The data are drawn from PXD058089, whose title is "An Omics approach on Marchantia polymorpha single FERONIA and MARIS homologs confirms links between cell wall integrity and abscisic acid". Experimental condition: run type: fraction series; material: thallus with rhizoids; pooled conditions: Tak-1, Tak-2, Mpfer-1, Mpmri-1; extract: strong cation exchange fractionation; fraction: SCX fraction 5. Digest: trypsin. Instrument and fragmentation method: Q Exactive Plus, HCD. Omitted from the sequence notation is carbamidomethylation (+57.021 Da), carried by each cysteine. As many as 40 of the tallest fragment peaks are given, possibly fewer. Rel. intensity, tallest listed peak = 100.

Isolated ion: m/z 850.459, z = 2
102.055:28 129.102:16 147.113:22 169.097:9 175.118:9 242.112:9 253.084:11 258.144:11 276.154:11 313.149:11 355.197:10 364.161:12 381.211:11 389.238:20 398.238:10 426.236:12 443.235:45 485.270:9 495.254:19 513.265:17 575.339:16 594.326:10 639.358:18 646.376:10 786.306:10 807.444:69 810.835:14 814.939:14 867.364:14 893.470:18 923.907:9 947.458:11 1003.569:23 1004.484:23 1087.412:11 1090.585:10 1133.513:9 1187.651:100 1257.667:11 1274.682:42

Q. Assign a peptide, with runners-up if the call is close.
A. APGSLSPSPVPAPVPGNR, probability 99%

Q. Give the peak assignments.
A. b2 169.097, y1 175.118, PGS internal 242.112, GSL internal 258.144, b4 313.149, PGSL internal 355.197, PSPV internal 381.211, a5 398.238, b5 426.236, y4 443.235, a6 485.270, b6-H2O 495.254, b6 513.265, y12^2 594.326, y6 639.358, y8 807.444, y17^2 814.939, b10 893.470, y10 1003.569, y12 1187.651, y13 1274.682

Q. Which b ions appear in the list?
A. b2, b4, b5, b6 and b10.